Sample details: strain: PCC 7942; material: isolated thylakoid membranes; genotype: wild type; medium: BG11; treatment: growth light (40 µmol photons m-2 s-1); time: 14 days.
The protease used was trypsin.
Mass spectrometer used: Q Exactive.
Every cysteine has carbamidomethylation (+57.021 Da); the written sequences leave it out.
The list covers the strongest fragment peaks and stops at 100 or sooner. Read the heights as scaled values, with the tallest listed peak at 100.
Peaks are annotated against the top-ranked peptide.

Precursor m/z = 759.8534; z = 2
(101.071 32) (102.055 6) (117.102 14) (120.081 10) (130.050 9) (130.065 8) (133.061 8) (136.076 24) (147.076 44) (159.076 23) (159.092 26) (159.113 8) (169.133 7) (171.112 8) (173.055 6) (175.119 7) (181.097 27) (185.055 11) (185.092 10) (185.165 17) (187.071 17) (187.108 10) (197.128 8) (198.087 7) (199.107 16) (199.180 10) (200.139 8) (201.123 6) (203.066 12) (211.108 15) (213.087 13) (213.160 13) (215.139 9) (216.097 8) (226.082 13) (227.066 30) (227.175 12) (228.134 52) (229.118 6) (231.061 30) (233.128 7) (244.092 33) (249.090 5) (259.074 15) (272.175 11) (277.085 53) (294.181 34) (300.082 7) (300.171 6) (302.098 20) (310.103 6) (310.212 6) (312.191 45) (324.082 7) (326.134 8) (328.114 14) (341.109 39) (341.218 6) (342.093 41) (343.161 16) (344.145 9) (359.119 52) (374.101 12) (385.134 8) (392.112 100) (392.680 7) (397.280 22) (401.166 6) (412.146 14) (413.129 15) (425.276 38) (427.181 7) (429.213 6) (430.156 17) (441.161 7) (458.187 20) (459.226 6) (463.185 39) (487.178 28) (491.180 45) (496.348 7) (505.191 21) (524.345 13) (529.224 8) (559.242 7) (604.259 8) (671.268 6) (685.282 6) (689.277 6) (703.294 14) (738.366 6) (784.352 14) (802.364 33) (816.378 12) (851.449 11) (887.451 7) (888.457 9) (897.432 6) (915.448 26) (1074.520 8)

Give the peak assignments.
m/z 147.076: y2 +AG
m/z 505.191: y5 +QDD
m/z 604.259: y6 +V
m/z 277.085: b2 +M(ox)E
m/z 392.112: b3 +D
m/z 491.180: b4 +V
m/z 689.277: b6 +PT
m/z 802.364: b7 +L
m/z 915.448: b8 +L
m/z 244.092: y3-H2O
m/z 359.119: y4-H2O
m/z 487.178: y5-H2O
m/z 213.087: b2-CH4SO
m/z 259.074: b2-H2O
m/z 328.114: b3-CH4SO
m/z 374.101: b3-H2O
m/z 427.181: b4-CH4SO
m/z 671.268: b6-H2O
m/z 738.366: b7-CH4SO
m/z 784.352: b7-H2O
m/z 851.449: b8-CH4SO
m/z 897.432: b8-H2O
m/z 249.090: a2
m/z 463.185: a4
m/z 887.451: a8
m/z 294.181: int(PTL-H2O)
m/z 302.098: int(DDA)
m/z 312.191: int(PTL)
m/z 326.134: int(EDV-H2O)
m/z 341.218: int(LVQ)
m/z 343.161: int(VQD)
m/z 344.145: int(EDV)
m/z 425.276: int(PTLL)
m/z 430.156: int(QDDA)
m/z 458.187: int(VQDD)
m/z 524.345: int(PTLLV)
m/z 101.071: imm Q
m/z 102.055: imm E

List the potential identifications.
M(ox)EDVPTLLVQDDAG
ID confidence: 0.99

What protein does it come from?
DUF3727 domain-containing protein (Synpcc7942_2397, Q31KJ2), residues 1 to 14.